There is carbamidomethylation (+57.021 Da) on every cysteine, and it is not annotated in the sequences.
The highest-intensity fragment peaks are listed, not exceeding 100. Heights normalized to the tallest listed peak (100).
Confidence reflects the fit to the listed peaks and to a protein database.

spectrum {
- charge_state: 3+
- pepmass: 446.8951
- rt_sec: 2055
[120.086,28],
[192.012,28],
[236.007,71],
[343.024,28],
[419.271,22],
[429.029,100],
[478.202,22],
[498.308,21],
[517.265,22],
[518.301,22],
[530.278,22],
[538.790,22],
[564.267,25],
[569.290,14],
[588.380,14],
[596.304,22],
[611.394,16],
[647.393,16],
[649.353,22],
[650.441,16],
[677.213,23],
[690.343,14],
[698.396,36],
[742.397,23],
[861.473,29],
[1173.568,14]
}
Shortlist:
#1 FDNTYSLLHTK	almost certain
Formula: C61H91N15O19 | Matched intensity: 24% | Bond coverage: 5 of 10 | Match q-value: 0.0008 | Protein: SEC14-like protein 4 (Sec14l4, Q8R0F9) | Neutral mass: 1337.663 Da
Ion assignments:
  478.202 b4
  498.308 y4
  530.278 y9-NH3++
  538.790 y9++
  596.304 y10++
  611.394 y5
  861.473 y7
  1173.568 y10-H2O

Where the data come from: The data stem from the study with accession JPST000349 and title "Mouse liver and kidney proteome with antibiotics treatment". The sample was prepared from Mus musculus. Experimental condition: material: liver. The proteins had been digested by trypsin. Instrument for these spectra: TripleTOF 5600.